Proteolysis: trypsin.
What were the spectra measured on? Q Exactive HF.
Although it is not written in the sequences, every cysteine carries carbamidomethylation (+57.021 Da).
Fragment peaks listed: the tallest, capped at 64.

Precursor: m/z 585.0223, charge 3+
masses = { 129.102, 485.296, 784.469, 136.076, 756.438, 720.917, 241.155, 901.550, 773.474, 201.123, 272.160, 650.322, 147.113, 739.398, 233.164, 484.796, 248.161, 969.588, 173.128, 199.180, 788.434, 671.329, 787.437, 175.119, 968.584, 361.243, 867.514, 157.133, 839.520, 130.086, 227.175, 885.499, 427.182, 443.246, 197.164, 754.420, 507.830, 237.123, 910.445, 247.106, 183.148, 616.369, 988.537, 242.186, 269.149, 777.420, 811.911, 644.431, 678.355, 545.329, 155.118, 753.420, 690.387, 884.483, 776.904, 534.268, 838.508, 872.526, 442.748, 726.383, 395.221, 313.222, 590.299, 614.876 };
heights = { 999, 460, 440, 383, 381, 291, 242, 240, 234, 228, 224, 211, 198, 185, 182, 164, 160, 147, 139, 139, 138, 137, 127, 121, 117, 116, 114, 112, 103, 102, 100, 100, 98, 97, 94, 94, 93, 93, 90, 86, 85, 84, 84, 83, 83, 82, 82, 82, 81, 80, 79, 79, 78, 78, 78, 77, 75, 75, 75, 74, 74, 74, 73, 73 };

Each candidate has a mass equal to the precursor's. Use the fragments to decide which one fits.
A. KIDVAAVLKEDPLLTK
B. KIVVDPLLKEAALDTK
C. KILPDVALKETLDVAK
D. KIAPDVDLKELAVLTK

Candidate D: KIAPDVDLKELAVLTK. Matched b and y ions: 5 for A, 4 for B, 4 for C and 12 for D.

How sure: near certain
Labelled peaks: y1-18 = 129.102, y1-17 = 130.086, y1 = 147.113, b2 = 242.186, y2 = 248.161, b3 = 313.222, y3 = 361.243, internal-PDVD = 427.182, y9^2 = 507.830, y11^2 = 614.876, y6 = 644.431, y13^2 = 720.917, b7 = 739.398, y14^2 = 756.438, y7 = 773.474